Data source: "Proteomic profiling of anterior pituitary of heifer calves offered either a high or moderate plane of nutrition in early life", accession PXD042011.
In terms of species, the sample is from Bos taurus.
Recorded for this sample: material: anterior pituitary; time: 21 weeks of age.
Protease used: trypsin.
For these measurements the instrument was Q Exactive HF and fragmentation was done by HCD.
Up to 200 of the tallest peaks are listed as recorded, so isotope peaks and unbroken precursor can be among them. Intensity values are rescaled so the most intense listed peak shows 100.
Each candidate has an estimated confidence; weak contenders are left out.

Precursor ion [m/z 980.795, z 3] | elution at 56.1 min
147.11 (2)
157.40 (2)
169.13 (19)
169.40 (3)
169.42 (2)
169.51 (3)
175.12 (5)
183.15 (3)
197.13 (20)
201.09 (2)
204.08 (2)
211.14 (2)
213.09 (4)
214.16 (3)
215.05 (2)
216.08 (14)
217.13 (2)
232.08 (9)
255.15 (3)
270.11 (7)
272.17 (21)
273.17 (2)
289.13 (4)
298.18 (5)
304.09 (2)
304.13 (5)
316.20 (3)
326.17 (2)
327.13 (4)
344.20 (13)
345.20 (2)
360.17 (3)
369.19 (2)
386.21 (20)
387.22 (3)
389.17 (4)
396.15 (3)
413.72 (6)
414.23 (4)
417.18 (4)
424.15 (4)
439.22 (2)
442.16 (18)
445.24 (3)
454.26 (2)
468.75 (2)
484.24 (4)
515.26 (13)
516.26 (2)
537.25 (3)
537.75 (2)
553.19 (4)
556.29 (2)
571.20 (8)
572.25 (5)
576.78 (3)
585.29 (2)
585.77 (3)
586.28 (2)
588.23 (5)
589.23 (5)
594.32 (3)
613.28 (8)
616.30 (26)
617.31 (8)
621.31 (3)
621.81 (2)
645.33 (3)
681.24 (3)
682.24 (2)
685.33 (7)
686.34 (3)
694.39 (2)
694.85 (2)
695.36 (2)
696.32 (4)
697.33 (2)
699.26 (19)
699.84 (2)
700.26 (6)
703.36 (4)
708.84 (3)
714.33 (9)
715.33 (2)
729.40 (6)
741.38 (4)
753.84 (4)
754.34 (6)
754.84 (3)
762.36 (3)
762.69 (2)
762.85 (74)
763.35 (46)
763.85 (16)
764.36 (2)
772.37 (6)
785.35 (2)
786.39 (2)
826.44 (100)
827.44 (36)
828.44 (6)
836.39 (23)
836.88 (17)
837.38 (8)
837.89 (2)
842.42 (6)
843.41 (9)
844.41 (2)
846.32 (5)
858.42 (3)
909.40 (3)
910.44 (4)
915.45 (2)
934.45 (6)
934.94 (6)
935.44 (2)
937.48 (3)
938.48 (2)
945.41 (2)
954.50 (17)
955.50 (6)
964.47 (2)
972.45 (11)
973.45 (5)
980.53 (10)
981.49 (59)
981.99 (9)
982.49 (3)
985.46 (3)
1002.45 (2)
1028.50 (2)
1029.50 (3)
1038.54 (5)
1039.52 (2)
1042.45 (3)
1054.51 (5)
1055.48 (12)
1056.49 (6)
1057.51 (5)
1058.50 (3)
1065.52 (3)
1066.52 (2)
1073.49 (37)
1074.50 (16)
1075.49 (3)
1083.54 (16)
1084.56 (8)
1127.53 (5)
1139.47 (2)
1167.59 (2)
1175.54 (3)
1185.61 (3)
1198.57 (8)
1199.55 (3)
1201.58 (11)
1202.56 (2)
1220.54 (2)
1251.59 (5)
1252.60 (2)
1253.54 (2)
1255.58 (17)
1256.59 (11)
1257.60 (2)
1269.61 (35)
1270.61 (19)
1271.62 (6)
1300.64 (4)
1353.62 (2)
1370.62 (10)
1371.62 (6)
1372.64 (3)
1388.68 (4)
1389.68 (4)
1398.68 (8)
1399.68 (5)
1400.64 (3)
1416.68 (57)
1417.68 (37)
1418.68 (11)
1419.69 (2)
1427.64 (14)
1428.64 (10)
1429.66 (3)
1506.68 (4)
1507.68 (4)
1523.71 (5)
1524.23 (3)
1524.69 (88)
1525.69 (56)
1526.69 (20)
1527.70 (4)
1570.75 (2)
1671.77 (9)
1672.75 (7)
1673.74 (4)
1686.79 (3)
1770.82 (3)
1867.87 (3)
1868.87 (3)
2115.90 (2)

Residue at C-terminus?
Residue: arginine (R).

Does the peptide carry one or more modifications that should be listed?
Yes. What should be reported: carbamidomethylation on C2 and deamidation on N16.

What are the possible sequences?
AC[Carbamidomethyl]KPDLSAETPVFPGN[Deamidated]GDEQPLTENPR, probability 0.99

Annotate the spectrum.
169.13 is int PV-CO, 175.12 is y1+, 183.15 is int PL-CO, 197.13 is int PV, 201.09 is int AE, 211.14 is int PL, 213.09 is int PD, 232.08 is b2+, 255.15 is y2-NH3+, 270.11 is int PGN[Deamidated], 272.17 is y2+, 273.17 is y2+ isotope, 289.13 is int C[Carbamidomethyl]K, 298.18 is int TPV, 326.17 is int PDL, 327.13 is int PGN[Deamidated]G, 344.20 is int PVF, 345.20 is int PVF isotope, 360.17 is b3+, 369.19 is y3-NH3+, 386.21 is y3+, 387.22 is y3+ isotope, 389.17 is int SAET, 413.72 is y7++, 414.23 is y7++ isotope, 417.18 is int FPGN[Deamidated], 439.22 is b4-H2O+, 442.16 is int PGN[Deamidated]GD, 445.24 is int TPVF, 454.26 is int KPDL, 468.75 is y8-H2O++, 484.24 is int PDLSA, 515.26 is y4+, 537.25 is b10++, 537.75 is b10++ isotope, 571.20 is int PGN[Deamidated]GDE, 572.25 is b5+, 576.78 is b11-H2O++, 585.77 is b11++, 613.28 is int PDLSAE, 616.30 is y5+, 617.31 is y5+ isotope, 685.33 is b6+, 686.34 is b6+ isotope, 699.84 is b13-H2O++, 708.84 is b13++, 714.33 is y13++, 729.40 is y6+, 753.84 is y14-H2O++, 754.34 is y14-H2O++ isotope, 754.84 is y14-H2O++ 2nd isotope, 762.85 is y14++, 763.35 is y14++ isotope, 763.85 is y14++ 2nd isotope, 764.36 is y14++ 3rd isotope, 772.37 is b7+, 826.44 is y7+, 827.44 is y7+ isotope, 836.39 is y15++, 836.88 is y15++ isotope, 837.38 is y15++ 2nd isotope, 843.41 is b8+, 934.45 is y17++, 934.94 is y17++ isotope, 935.44 is y17++ 2nd isotope, 937.48 is y8-NH3+, 938.48 is y8-NH3+ isotope, 954.50 is y8+, 955.50 is y8+ isotope, 972.45 is b9+, 1055.48 is b10-H2O+, 1056.49 is b10-H2O+ isotope, 1065.52 is y9-H2O+, 1066.52 is y9-H2O+ isotope, 1073.49 is b10+, 1074.50 is b10+ isotope, 1075.49 is b10+ 2nd isotope, 1083.54 is y9+, 1198.57 is y10+, 1251.59 is b12-H2O+, 1252.60 is b12-H2O+ isotope, 1255.58 is y11+, 1256.59 is y11+ isotope, 1257.60 is y11+ 2nd isotope, 1269.61 is b12+, 1270.61 is b12+ isotope, 1271.62 is b12+ 2nd isotope, 1370.62 is y12+, 1371.62 is y12+ isotope, 1388.68 is a13+, 1389.68 is a13+ isotope, 1398.68 is b13-H2O+, 1399.68 is b13-H2O+ isotope, 1416.68 is b13+, 1417.68 is b13+ isotope, 1418.68 is b13+ 2nd isotope, 1419.69 is b13+ 3rd isotope, 1427.64 is y13+, 1428.64 is y13+ isotope, 1429.66 is y13+ 2nd isotope, 1506.68 is y14-H2O+, 1507.68 is y14-H2O+ isotope, 1524.69 is y14+, 1525.69 is y14+ isotope, 1526.69 is y14+ 2nd isotope, 1527.70 is y14+ 3rd isotope, 1570.75 is b15+, 1671.77 is y15+, 1770.82 is y16+, 1867.87 is y17+, 1868.87 is y17+ isotope